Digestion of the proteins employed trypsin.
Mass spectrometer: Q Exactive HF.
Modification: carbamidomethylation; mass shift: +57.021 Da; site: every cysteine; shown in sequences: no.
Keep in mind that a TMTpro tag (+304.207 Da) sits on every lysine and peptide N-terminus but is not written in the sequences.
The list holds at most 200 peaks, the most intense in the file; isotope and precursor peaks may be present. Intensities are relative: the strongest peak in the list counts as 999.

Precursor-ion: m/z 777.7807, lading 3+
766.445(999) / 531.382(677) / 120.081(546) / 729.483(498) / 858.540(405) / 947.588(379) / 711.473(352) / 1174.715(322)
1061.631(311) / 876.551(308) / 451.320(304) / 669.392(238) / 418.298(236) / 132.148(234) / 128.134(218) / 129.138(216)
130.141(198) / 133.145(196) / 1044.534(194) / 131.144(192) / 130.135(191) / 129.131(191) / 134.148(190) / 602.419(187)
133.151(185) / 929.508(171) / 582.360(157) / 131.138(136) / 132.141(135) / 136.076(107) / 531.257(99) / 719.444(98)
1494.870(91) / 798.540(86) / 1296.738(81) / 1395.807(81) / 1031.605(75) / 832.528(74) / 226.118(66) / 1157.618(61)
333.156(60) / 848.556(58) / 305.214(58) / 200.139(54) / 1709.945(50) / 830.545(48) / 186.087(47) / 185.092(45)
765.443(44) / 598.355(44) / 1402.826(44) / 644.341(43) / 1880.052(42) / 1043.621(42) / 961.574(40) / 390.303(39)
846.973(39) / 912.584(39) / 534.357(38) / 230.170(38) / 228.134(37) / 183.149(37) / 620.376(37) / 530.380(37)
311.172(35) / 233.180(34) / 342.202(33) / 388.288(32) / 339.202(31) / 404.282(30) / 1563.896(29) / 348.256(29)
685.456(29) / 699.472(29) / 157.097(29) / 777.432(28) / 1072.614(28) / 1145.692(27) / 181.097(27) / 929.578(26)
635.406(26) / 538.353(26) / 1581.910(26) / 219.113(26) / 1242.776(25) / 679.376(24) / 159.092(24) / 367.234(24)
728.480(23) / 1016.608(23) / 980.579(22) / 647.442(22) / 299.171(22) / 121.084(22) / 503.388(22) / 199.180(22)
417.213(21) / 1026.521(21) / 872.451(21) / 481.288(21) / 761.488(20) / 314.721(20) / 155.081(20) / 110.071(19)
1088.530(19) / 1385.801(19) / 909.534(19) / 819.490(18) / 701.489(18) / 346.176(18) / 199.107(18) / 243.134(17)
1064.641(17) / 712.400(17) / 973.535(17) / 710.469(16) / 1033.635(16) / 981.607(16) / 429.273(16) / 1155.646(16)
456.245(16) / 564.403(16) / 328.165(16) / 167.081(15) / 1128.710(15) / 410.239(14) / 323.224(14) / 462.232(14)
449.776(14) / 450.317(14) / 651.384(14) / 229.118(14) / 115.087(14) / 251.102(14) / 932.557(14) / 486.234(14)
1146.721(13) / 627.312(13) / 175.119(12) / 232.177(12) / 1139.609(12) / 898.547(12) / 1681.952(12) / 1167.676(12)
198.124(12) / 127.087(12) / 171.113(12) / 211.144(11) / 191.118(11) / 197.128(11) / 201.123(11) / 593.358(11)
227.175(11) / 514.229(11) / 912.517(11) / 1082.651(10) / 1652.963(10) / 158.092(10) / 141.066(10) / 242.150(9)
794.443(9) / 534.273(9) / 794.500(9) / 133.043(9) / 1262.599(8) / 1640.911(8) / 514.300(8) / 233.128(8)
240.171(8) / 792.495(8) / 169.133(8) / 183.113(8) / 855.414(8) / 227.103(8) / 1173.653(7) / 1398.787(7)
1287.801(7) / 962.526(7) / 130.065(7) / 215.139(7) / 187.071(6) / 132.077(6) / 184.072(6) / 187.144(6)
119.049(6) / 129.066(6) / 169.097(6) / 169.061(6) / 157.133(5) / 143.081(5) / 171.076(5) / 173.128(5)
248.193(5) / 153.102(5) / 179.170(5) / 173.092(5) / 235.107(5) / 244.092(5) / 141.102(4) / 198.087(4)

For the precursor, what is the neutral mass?
2330.320 Da, the result of (m/z minus 1.00728) times 3.

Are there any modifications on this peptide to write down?
The answer is no.

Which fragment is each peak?
120.081 F immonium | 121.084 F immonium 13C | 128.134 reporter ion | 129.131 reporter ion | 129.138 reporter ion | 130.135 reporter ion | 130.141 reporter ion | 131.138 reporter ion | 131.144 reporter ion | 132.141 reporter ion | 132.148 reporter ion | 133.145 reporter ion | 133.151 reporter ion | 134.148 reporter ion | 136.076 Y immonium | 157.097 int(PS-CO) | 158.092 int(AN-CO) | 167.081 int(PS-H2O) | 171.113 int(PT-CO) | 181.097 int(PT-H2O) | 183.149 int(IP-CO) | 185.092 int(PS) | 186.087 int(AN) | 191.118 int(FA-CO) | 199.107 int(PT) | 199.180 int(LI-CO) | 200.139 int(NL-CO) | 201.123 int(ID-CO) | 211.144 int(IP) | 219.113 int(FA) | 227.175 int(LI) | 228.134 int(NL) | 229.118 int(ID) | 299.171 int(ANL) | 305.214 cleaved tag | 328.165 int(PTF-H2O) | 333.156 int(FAN) | 342.202 int(LID) | 346.176 int(PTF) | 390.303 a1 | 417.213 int(PTFA) | 418.298 b1 | 451.320 y1 | 456.245 int(NLID) | 503.388 a2 | 531.257 int(PTFAN) | 531.382 b2 | 582.360 y2 | 644.341 int(PTFANL) | 651.384 y3-H2O | 669.392 y3 | 701.489 a4 | 711.473 b4-H2O | 729.483 b4 | 766.445 y4 | 848.556 a5 | 858.540 b5-H2O | 876.551 b5 | 929.508 y5 | 929.578 b6-H2O | 947.588 b6 | 1026.521 y6-H2O | 1033.635 a7 | 1043.621 b7-H2O | 1044.534 y6 | 1061.631 b7 | 1139.609 y7-H2O | 1146.721 a8 | 1157.618 y7 | 1174.715 b8 | 1287.801 b9 | 1385.801 b10-NH3 | 1402.826 b10

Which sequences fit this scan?
IIPTFANLIDYPSMK
Chance of being right: 0.99

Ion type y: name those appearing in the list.
y1, y2, y3, y4, y5, y6 and y7.

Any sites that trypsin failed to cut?
No missed cleavages.